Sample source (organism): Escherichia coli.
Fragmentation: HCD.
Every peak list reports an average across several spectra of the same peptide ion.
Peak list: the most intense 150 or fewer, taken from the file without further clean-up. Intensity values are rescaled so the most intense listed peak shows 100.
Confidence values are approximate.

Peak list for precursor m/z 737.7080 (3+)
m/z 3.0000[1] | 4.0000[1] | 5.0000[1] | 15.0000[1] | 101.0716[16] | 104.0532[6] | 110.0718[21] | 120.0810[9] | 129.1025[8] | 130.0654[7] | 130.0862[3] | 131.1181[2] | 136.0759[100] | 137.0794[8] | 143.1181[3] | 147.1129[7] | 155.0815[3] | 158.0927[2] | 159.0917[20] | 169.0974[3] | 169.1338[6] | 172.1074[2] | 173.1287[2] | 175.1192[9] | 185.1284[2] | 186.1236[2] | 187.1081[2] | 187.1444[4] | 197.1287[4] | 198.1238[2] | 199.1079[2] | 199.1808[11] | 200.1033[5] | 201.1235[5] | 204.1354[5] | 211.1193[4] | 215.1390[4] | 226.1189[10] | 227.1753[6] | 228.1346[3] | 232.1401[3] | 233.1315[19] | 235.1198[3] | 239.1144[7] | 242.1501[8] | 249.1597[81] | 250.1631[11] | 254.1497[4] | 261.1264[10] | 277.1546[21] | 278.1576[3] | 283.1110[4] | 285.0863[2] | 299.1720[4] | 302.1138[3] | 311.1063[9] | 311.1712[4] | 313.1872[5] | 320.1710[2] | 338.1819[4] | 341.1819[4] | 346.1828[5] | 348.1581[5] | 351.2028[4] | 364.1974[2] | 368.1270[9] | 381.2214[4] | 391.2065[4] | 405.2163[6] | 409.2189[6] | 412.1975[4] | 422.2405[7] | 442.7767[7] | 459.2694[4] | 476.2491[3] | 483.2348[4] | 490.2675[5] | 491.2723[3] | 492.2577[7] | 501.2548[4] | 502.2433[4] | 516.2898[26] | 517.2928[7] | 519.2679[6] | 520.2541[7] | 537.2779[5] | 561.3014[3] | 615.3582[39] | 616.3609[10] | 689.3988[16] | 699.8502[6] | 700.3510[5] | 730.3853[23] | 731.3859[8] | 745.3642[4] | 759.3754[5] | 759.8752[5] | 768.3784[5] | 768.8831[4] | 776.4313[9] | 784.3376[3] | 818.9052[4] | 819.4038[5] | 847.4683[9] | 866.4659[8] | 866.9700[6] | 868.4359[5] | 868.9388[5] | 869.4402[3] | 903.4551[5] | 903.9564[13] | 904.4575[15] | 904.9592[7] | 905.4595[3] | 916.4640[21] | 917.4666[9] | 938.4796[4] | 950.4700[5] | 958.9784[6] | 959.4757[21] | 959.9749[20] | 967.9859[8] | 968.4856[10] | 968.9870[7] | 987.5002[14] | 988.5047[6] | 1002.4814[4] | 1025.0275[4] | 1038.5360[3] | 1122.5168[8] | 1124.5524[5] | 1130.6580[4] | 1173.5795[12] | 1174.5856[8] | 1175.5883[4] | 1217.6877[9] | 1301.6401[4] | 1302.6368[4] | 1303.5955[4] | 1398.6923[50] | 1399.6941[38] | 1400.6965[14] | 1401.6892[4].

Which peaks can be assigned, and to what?
101.0716 [Q immonium], 110.0718 [H immonium], 136.0759 [Y immonium], 137.0794 [Y immonium 13C], 158.0927 [y1-17], 159.0917 [W immonium], 172.1074 [int(QA-28)], 173.1287 [int(VT-28)], 175.1192 [y1], 198.1238 [int(PQ-28)], 200.1033 [int(QA)], 201.1235 [int(VT)], 211.1193 [int(TH-28)], 226.1189 [int(PQ)], 228.1346 [int(LN)], 232.1401 [y2], 235.1198 [int(HP)], 239.1144 [int(TH)], 242.1501 [int(LQ)], 249.1597 [a2], 250.1631 [a2 13C], 277.1546 [b2], 278.1576 [b2 13C], 299.1720 [int(QAV)], 302.1138 [int(WD)], 313.1872 [int(LQA)], 320.1710 [int(VTH-18)], 338.1819 [int(VTH)], 346.1828 [y3], 405.2163 [b3], 409.2189 [int(AVTH)], 412.1975 [int(PQW)], 459.2694 [y4], 476.2491 [b4], 483.2348 [int(PQWA)], 516.2898 [y5], 517.2928 [y5 13C], 615.3582 [y6], 616.3609 [y6 13C], 699.8502 [y12(2+)], 700.3510 [y12(2+) 13C], 730.3853 [y7], 731.3859 [y7 13C], 759.3754 [y13-18(2+)], 759.8752 [y13-18(2+) 13C], 768.3784 [y13(2+)], 768.8831 [y13(2+) 13C], 784.3376 [int(PQWAWD)], 818.9052 [y14(2+)], 819.4038 [y14(2+) 13C], 868.4359 [y15(2+)], 868.9388 [y15(2+) 13C], 869.4402 [y15(2+) 13C2], 903.9564 [y16(2+)], 904.4575 [y16(2+) 13C], 904.9592 [y16(2+) 13C2], 905.4595 [y16(2+) 13C3], 916.4640 [y8], 917.4666 [y8 13C], 958.9784 [y17-18(2+)], 959.4757 [y17-17(2+)], 959.9749 [y17-17(2+) 13C], 967.9859 [y17(2+)], 968.4856 [y17(2+) 13C], 968.9870 [y17(2+) 13C2], 987.5002 [y9], 988.5047 [y9 13C], 1038.5360 [b9], 1173.5795 [y10], 1174.5856 [y10 13C], 1175.5883 [y10 13C2], 1301.6401 [y11], 1302.6368 [y11 13C], 1398.6923 [y12], 1399.6941 [y12 13C], 1400.6965 [y12 13C2], 1401.6892 [y12 13C3]

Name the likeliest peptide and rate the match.
1. YLQAVTHPQWAWDVGLNGR (99%)